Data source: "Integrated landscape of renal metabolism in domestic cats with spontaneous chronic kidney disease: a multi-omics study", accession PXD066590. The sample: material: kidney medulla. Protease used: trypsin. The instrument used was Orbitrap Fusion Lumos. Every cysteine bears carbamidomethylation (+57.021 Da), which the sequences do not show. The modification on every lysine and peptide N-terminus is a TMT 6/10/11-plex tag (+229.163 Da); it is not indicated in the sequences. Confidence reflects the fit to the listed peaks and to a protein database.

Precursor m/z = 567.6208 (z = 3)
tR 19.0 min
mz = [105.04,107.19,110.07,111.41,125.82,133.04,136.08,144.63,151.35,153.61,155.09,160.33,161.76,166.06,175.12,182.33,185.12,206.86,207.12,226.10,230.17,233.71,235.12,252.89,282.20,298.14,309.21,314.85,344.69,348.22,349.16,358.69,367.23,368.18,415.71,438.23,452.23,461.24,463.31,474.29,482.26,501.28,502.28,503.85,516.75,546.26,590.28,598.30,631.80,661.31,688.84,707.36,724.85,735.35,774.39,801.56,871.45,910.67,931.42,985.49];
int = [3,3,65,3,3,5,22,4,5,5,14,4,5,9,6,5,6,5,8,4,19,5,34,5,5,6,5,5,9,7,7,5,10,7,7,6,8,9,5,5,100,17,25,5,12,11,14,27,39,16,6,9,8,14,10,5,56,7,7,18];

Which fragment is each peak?
482.26 (b2), 110.07 (imm H), 871.45 (y8), 235.12 (int. PH), 230.17 (cleaved tag), 985.49 (y9), 501.28 (y5), 661.31 (y6), 367.23 (b1), 774.39 (y7), 207.12 (int. PH-CO), 349.16 (int. PHN), 415.71 (b5(2+)), 175.12 (y1), 358.69 (b4(2+)), 133.04 (imm C(cam))

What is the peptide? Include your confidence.
1. HDPHNPLCPGATR, probability 99%